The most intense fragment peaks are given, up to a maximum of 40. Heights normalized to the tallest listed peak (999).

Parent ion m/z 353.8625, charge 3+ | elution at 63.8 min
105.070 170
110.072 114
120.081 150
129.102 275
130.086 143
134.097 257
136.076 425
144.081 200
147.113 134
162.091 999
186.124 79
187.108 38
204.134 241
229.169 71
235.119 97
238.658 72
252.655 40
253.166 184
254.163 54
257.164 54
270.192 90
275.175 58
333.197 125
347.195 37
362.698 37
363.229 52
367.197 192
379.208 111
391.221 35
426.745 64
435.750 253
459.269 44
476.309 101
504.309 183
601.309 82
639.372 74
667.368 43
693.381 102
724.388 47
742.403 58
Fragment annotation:
mz,ion
147.113,y1 +K
204.134,y2 +G
367.197,y3 +Y
601.309,y5 +PH
379.208,y6²⁺ +R
435.750,y7²⁺ +L
459.269,b3 +(ac)-FLR
693.381,b5 +PH
347.195,b5²⁺
129.102,y1-H2O
130.086,y1-NH3
186.124,y2-H2O
187.108,y2-NH3
162.091,a1
275.175,a2
235.119,int PH
254.163,int RP
270.192,int LR
391.221,int RPH
110.072,imm H
120.081,imm F
136.076,imm Y
Best hit: (ac)-FLRPHYGK
Assignment confidence: 85%
Also possible: n/a
Mods: acetylation on the N-terminus
Elemental formula: C51H74N14O11
Monoisotopic mass: 1058.5661 Da
Mass error: -0.5 ppm
Bonds covered: 6 of 7
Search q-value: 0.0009
From protein: 26S proteasome non-ATPase regulatory subunit 2 (PSMD2, Q13200)
Position in protein: 98-105
Organism: Homo sapiens

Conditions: Source organism: Homo sapiens. Sample conditions: strain: HCT116; material: cells; genotype: PSMD6-EGFP-3xFLAG knock-in (homozygous); treatment: formaldehyde cross-linking 0.2%; extract: anti-FLAG pull-down, FLAG peptide elution. Proteins were digested with trypsin. Instrument: Q Exactive, HCD.